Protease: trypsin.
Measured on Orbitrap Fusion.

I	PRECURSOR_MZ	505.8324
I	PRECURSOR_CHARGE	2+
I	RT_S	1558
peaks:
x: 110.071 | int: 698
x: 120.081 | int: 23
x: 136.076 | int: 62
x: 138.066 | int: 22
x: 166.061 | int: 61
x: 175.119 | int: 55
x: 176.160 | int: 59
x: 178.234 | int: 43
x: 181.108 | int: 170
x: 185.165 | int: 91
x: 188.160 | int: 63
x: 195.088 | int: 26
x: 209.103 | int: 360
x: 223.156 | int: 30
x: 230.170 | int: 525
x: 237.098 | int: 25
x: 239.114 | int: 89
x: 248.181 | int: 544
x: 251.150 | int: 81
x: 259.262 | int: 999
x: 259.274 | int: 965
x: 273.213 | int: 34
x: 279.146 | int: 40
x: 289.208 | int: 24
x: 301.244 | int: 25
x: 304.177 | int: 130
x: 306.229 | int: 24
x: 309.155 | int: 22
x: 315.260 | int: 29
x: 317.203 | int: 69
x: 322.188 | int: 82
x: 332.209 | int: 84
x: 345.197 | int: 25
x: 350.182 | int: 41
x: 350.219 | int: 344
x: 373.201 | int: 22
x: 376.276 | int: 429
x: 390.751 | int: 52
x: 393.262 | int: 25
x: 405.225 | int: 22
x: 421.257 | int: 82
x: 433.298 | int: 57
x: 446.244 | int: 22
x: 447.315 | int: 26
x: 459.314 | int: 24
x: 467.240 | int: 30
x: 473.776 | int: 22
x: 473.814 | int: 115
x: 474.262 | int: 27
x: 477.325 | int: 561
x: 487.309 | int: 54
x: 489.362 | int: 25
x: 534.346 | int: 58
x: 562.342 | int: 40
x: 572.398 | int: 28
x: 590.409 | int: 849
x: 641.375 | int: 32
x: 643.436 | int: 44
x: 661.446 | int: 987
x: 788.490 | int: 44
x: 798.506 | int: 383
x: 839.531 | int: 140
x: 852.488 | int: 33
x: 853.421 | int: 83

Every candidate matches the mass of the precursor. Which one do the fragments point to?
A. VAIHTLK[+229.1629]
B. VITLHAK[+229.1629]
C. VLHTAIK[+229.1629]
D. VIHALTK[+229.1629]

D, that is, VIHALTK[+229.1629]. Matched b and y ion counts: 4 for A, 3 for B, 5 for C and 8 for D.

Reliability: very strong
Ion assignments:
y1 +K[+229.1629]	376.276
y2 +T	477.325
y3 +L	590.409
y4 +A	661.446
y5 +H	798.506
b3 +VIH	350.219
b4 +A	421.257
b5 +L	534.346
y2-18	459.314
y3-18	572.398
y4-18	643.436
y5-18^2+	390.751
b3-18	332.209
a2	185.165
a4	393.262
int. HA-28	181.108
int. HA	209.103
int. IH-28	223.156
int. IH	251.150
int. IHA	322.188
immonium H	110.071
tag ion	230.170